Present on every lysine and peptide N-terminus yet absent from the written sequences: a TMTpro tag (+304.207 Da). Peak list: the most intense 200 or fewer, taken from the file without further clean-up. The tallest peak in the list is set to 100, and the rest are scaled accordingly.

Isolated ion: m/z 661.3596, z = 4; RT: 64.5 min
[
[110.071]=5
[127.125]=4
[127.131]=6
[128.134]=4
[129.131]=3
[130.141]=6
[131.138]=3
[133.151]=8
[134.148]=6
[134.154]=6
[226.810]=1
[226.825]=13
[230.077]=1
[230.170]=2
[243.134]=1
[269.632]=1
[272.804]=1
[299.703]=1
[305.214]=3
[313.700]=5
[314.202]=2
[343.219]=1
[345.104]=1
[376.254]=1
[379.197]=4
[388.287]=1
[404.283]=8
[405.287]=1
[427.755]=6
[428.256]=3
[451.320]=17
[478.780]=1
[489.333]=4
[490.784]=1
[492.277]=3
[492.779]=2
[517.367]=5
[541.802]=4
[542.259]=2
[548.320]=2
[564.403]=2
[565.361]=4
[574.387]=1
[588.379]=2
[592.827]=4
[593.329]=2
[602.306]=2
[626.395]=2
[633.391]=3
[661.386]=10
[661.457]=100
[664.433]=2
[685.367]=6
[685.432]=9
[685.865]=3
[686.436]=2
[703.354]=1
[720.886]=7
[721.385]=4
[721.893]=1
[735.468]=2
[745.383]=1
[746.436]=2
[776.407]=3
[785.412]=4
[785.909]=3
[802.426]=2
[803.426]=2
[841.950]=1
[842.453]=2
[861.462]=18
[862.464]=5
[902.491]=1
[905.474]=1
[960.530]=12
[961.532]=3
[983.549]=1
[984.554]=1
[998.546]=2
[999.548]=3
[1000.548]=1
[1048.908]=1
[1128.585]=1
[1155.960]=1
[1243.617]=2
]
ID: VINDDVIEAGQGFGTHPHK (confidence 99%)
PTMs: only the fixed ones; Formula: C105[13C]14H186N28[15N]4O35; Calculated monoisotopic mass: 2641.4109 Da; Mass error: -0.6 ppm; Intensity explained: 46%; Bonds covered: 13 of 18
Explained peaks: 451.320 y1; 588.379 y2; 685.432 y3; 343.219 y3²⁺; 490.784 y6²⁺; 592.827 y8²⁺; 685.367 y10²⁺; 720.886 y11²⁺; 785.412 y12²⁺; 841.950 y13²⁺; 404.283 b1; 517.367 b2; 746.436 b4; 861.462 b5; 960.530 b6; 776.407 y12-H2O²⁺; 230.077 internal ND; 243.134 internal IE; 345.104 internal NDD; 110.071 immonium H; 305.214 whole tag; 127.125 reporter; 127.131 reporter; 128.134 reporter; 129.131 reporter; 130.141 reporter; 131.138 reporter; 133.151 reporter; 134.148 reporter; 134.154 reporter; 405.287 b1 isotope; 593.329 y8²⁺ isotope; 685.865 y10²⁺ isotope; 686.436 y3 isotope; 721.385 y11²⁺ isotope; 785.909 y12²⁺ isotope; 842.453 y13²⁺ isotope; 862.464 b5 isotope; 961.532 b6 isotope
Likely interfering peptide: AIHIDEPVVTPMQAR/3 at m/z 661.03, with 489.333 b2; 602.306 y5; 626.395 b3; 703.354 y6; 802.426 y7; 983.549 b6; 998.546 y9

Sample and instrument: Proteins were digested with trypsin. The spectra were recorded on Orbitrap Fusion Lumos.